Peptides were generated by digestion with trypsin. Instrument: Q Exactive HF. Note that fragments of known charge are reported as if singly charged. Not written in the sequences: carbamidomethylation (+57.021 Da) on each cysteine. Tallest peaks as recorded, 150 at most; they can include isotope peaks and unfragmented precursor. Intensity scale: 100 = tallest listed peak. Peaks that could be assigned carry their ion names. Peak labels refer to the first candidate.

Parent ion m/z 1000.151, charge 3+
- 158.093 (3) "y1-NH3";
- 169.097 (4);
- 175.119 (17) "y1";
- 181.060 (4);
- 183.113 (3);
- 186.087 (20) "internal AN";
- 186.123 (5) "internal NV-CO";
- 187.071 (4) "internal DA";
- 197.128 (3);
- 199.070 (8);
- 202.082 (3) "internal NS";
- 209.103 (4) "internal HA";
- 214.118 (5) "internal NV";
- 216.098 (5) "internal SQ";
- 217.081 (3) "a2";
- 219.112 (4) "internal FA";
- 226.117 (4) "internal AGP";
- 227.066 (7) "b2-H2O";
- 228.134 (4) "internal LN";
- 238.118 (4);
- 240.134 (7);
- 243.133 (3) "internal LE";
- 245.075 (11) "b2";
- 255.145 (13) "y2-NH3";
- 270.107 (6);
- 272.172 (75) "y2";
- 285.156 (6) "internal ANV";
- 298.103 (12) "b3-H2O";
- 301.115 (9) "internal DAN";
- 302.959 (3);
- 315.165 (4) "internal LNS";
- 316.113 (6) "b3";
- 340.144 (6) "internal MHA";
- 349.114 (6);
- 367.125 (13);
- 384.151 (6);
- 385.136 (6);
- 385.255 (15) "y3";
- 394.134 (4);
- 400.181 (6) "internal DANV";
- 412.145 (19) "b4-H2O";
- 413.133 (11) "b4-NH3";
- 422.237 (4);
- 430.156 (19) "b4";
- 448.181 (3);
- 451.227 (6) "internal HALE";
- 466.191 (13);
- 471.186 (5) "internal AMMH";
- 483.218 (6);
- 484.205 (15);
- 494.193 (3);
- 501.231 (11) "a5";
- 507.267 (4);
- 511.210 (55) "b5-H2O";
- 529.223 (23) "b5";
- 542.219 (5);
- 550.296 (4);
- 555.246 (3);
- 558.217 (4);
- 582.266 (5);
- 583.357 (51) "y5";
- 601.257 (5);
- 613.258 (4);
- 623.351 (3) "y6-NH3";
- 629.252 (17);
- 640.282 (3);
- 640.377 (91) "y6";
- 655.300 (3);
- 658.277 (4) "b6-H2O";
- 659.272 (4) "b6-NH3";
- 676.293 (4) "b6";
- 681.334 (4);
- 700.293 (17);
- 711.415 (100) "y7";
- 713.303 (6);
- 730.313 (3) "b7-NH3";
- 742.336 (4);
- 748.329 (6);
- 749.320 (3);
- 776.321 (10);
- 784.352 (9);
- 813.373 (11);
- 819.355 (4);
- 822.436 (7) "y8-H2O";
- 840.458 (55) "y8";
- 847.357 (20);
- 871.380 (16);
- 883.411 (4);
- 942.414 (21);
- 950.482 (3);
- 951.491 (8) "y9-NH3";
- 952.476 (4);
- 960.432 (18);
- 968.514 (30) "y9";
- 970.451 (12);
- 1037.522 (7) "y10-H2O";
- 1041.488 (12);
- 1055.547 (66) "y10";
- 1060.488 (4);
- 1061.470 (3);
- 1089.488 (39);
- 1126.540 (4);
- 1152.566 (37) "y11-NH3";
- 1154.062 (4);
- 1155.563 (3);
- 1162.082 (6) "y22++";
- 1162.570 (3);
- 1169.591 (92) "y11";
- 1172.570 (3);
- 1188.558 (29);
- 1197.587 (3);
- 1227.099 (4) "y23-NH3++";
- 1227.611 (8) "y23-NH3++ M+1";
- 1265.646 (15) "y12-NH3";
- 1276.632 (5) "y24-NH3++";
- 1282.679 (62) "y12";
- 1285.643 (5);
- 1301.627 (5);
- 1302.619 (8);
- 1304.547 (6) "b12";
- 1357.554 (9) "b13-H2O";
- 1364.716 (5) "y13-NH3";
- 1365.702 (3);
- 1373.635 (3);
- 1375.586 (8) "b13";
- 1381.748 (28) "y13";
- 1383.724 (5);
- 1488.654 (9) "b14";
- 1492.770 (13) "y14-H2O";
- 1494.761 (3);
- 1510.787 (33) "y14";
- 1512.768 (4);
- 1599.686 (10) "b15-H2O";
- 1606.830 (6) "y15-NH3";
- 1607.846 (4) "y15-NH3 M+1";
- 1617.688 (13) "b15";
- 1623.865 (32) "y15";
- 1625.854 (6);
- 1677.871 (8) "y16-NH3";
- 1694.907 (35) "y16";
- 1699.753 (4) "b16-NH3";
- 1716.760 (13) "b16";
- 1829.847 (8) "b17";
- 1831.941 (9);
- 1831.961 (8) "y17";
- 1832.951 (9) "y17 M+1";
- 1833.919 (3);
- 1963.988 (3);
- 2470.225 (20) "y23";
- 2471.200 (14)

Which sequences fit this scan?
EDANVFASAMMHALEVLNSQEAGPTLPR
Reliability: secure, 99%

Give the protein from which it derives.
Protein enabled homolog (A0A8C2QHJ9), residues 95 to 122; the same sequence is also encoded elsewhere (other genes: 3).

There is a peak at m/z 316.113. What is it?
Ion: b3. m/z: 316.113. Corresponds to the first 3 residues (EDA), charge 1+.

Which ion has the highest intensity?
It is y7 at m/z 711.415: the last 7 residues (AGPTLPR), charge 1+.